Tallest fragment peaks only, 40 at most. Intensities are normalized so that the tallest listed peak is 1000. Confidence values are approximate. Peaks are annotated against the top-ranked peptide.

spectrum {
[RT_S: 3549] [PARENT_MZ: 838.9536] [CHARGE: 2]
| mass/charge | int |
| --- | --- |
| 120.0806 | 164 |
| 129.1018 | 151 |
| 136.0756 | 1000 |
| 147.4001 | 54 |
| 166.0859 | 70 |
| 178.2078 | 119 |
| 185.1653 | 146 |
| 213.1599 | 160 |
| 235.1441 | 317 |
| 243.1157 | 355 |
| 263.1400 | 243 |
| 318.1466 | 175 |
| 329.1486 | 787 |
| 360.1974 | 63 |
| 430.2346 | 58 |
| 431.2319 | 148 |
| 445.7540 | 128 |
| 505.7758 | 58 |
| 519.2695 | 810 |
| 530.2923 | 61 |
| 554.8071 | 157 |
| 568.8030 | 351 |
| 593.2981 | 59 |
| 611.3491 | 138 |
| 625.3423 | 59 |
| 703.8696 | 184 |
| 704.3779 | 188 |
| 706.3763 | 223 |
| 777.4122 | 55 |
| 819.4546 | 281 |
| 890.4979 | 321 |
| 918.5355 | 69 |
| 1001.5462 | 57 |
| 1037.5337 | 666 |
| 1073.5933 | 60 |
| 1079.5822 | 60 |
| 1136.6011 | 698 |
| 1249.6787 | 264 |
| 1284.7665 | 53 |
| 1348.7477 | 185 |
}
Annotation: y1 +F = 166.0859, y2 +Y = 329.1486, b4 = 430.2346, b5 +Y = 593.2981, b6 +L = 706.3763, b7 +L = 819.4546, b8 +A = 890.4979, b8++ = 445.7540, b9 +M(ox) = 1037.5337, b9++ = 519.2695, b10 +V = 1136.6011, b10++ = 568.8030, b11 +I = 1249.6787, b11++ = 625.3423, b12 +V = 1348.7477, b12-CH4SO = 1284.7665, int. VI-CO = 185.1653, int. VI = 213.1599, int. VY-CO = 235.1441, int. VY = 263.1400, int. AM(ox)V = 318.1466, int. M(ox)VI = 360.1974, int. LAM(ox)V = 431.2319, F immonium = 120.0806, Y immonium = 136.0756
Call: VSDKYLLAM(ox)VIVYF
Match probability: 99%
Modifications: oxidation on M9 | Intensity explained: 81% | Peptide ends: one end was not made by the enzyme

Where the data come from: Sample details: run type: standard; material: synthetic tryptic peptide pool. MS instrument: Orbitrap Fusion ETD | fragmentation: HCD. Origin: chemical peptide synthesis.